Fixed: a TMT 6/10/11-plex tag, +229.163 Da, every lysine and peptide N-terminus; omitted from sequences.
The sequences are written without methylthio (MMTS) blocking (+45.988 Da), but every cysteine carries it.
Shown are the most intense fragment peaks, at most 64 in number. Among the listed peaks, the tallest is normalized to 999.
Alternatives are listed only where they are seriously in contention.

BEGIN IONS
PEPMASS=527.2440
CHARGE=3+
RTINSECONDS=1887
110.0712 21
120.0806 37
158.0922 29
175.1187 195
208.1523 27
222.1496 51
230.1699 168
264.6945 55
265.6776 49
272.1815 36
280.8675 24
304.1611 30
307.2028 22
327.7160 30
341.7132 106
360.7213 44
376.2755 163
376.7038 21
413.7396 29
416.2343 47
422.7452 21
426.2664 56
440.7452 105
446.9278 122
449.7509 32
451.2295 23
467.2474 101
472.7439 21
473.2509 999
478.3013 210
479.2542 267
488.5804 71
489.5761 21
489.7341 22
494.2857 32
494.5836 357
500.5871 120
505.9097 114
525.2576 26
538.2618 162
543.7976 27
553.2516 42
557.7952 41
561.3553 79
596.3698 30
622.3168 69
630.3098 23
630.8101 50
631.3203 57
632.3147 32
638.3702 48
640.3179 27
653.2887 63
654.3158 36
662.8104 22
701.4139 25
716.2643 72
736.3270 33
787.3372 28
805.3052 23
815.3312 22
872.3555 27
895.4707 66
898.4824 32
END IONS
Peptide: GRLGS[Phospho]M[Oxidation]DSFER - 99%
Chemical formula: C59[13C]4H104N18[15N]O24PS
Monoisotopic mass: 1578.7064 Da
Intensity explained: 30%
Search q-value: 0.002
Species: Mus musculus
Precursor neutral mass: 1578.710 Da
Fragment assignments: 120.0806 = Imm-F, 158.0922 = y1-17, 175.1187 = y1, 222.1496 = b2^2, 230.1699 = tag ion, 304.1611 = y2, 307.2028 = b4^2, 341.7132 = b5-98^2, 426.2664 = b2-17, 451.2295 = y3, 472.7439 = b7-98^2, 494.5836 = p-98^3, 505.9097 = p-64^3, 538.2618 = y4, 596.3698 = b4-17, 653.2887 = y5, 654.3158 = b10-98^2, 736.3270 = y6-64

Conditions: The sample was obtained from Mus musculus. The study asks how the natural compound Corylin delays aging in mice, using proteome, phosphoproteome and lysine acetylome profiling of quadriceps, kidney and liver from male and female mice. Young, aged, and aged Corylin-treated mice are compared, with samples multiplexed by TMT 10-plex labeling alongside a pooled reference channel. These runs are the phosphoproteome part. Experimental condition: strain: C57BL/6J; material: quadriceps muscle; extract: TiO2 phosphopeptide enrichment (acetyl-lysine flow-through); sex: male; mixed groups: young, aged, aged + Corylin, pooled reference. The protease used was trypsin. Note that the instrument was Orbitrap Fusion Lumos.